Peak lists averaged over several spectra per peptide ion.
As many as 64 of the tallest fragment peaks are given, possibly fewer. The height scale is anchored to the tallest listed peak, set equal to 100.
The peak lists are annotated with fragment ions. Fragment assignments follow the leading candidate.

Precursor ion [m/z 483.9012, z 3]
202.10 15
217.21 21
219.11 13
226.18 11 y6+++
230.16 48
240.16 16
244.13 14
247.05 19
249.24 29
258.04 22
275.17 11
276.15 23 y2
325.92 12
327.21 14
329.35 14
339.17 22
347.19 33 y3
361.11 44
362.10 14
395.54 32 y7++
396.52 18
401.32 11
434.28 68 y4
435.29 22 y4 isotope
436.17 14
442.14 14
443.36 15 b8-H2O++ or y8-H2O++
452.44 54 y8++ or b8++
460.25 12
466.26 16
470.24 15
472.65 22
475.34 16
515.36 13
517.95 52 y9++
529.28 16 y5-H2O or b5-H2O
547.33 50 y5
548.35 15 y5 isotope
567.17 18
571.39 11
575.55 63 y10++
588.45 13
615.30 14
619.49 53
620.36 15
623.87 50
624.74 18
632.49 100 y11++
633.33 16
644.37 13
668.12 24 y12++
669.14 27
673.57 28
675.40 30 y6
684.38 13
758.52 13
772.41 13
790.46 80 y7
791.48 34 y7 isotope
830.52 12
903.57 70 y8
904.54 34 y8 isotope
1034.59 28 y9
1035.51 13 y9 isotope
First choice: DANDMLDKLSAEK
Probability correct: 99%
Theoretical neutral mass: 1448.6817 Da | Matched intensity: 52% | Backbone bonds with an ion: 11 of 12 | Protein: Methionine synthase (metH, P13009) | Protein's organism: Escherichia coli | Residues the ladder does not order: E12-K13

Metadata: The sample originates from Escherichia coli. The method of fragmentation was HCD. Expect fragment mass errors of up to 0.5 m/z.